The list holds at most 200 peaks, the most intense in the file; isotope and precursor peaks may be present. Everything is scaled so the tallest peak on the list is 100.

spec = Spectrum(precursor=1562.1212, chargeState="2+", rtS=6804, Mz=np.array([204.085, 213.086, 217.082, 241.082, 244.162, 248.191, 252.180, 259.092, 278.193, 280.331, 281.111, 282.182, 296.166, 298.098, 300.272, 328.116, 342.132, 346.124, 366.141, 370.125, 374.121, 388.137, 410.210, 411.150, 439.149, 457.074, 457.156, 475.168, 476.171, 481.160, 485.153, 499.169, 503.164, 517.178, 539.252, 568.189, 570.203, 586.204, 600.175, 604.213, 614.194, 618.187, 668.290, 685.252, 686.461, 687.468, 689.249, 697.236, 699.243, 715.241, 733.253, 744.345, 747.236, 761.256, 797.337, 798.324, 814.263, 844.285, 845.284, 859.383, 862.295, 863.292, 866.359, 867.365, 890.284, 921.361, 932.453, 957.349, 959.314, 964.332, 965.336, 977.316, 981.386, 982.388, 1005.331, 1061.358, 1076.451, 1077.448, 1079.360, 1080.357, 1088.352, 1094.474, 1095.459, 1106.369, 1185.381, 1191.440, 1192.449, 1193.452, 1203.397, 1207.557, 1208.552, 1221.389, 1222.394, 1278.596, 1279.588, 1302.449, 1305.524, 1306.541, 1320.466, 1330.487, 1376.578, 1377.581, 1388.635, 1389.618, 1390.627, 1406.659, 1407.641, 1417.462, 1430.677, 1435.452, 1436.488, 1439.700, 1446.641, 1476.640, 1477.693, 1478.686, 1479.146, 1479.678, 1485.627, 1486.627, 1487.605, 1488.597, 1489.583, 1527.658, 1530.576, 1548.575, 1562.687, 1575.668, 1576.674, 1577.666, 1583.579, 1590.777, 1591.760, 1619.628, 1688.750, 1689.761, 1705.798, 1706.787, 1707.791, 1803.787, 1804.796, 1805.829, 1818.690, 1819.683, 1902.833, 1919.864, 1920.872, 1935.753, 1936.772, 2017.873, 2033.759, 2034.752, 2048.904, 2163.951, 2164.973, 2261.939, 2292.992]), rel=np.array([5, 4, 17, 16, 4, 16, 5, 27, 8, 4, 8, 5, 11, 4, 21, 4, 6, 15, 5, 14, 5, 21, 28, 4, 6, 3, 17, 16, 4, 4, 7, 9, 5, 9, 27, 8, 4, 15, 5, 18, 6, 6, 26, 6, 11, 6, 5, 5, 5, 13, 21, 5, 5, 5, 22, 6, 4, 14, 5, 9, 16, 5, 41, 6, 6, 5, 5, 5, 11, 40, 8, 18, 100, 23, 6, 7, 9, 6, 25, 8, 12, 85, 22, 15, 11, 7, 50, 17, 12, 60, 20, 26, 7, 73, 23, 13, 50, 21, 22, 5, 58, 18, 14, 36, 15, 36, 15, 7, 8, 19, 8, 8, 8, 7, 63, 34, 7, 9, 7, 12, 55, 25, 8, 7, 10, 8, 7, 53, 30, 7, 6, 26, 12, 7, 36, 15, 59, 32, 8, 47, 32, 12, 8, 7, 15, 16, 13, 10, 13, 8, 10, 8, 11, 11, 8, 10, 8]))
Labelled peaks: 296.166 -> y2 | 410.210 -> y3 | 539.252 -> y4 | 668.290 -> y5 | 797.337 -> y6 | 964.332 -> y7 | 1079.360 -> y8 | 1192.449 -> y9 | 1305.524 -> y10 | 1376.578 -> y11 | 1575.668 -> y13 | 1688.750 -> y14 | 1803.787 -> y15 | 1902.833 -> y16 | 2017.873 -> y17 | 2261.939 -> y19 | 217.082 -> b2 | 346.124 -> b3 | 475.168 -> b4 | 604.213 -> b5 | 733.253 -> b6 | 862.295 -> b7 | 977.316 -> b8 | 1106.369 -> b9 | 1221.389 -> b10 | 1320.466 -> b11 | 1548.575 -> b13 | 1619.628 -> b14 | 1818.690 -> b16 | 866.359 -> y7-H3PO4 | 981.386 -> y8-H3PO4 | 1061.358 -> y8-H2O | 1094.474 -> y9-H3PO4 | 1207.557 -> y10-H3PO4 | 1278.596 -> y11-H3PO4 | 1406.659 -> y12-H3PO4 | 1486.627 -> y12-H2O | 1487.605 -> y12-NH3 | 1477.693 -> y13-H3PO4 | 1590.777 -> y14-H3PO4 | 1705.798 -> y15-H3PO4 | 2163.951 -> y19-H3PO4 | 2292.992 -> y20-H3PO4 | 328.116 -> b3-H2O | 457.156 -> b4-H2O | 586.204 -> b5-H2O | 715.241 -> b6-H2O | 844.285 -> b7-H2O | 959.314 -> b8-H2O | 1088.352 -> b9-H2O | 1203.397 -> b10-H2O | 1302.449 -> b11-H2O | 1417.462 -> b12-H2O | 1530.576 -> b13-H2O | 241.082 -> internal EE-H2O | 259.092 -> internal EE | 370.125 -> internal EEE-H2O | 374.121 -> internal EED | 388.137 -> internal EEE | 503.164 -> internal EEED | 517.178 -> internal EEEE | 476.171 -> b4 isotope | 845.284 -> b7-H2O isotope | 863.292 -> b7 isotope | 867.365 -> y7-H3PO4 isotope | 965.336 -> y7 isotope | 982.388 -> y8-H3PO4 isotope | 1080.357 -> y8 isotope | 1193.452 -> y9 isotope | 1208.552 -> y10-H3PO4 isotope | 1222.394 -> b10 isotope | 1377.581 -> y11 isotope | 1478.686 -> y13-H3PO4 isotope | 1479.678 -> y13-H3PO4 2nd isotope | 1488.597 -> y12-NH3 isotope | 1576.674 -> y13 isotope | 1577.666 -> y13 2nd isotope | 1689.761 -> y14 isotope | 1706.787 -> y15-H3PO4 isotope | 1707.791 -> y15-H3PO4 2nd isotope | 1804.796 -> y15 isotope | 1819.683 -> b16 isotope
Sequence: SEEEEEEDEDVDLAQALLDS[Phospho]EEENDR[Label:13C(6)]
Estimated confidence: very high
Modifications: phosphorylation on S20 and a heavy SILAC label on R26
Theoretical neutral mass: 3122.2192 Da
Bonds covered: 23 of 25
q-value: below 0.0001
Protein match: Isoform 2 of DDB1- and CUL4-associated factor 11 (DCAF11, Q8TEB1-2)
Location: 30-55
Measured neutral mass: 3122.228 Da

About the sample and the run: Material from Homo sapiens was analysed. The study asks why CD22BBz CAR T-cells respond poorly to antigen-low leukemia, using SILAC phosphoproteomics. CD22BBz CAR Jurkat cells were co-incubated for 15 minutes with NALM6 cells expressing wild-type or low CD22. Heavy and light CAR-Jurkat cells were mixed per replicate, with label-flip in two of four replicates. Sample conditions: strain: Jurkat (CD22BBz CAR clone) co-incubated with NALM6; material: cells; time: 15 min co-incubation; extract: phosphopeptides (TiO2 and Fe-NTA enrichment); fraction: high pH fraction 5. Proteolytic enzyme: trypsin. Recorded with HCD fragmentation (instrument: Q Exactive HF-X).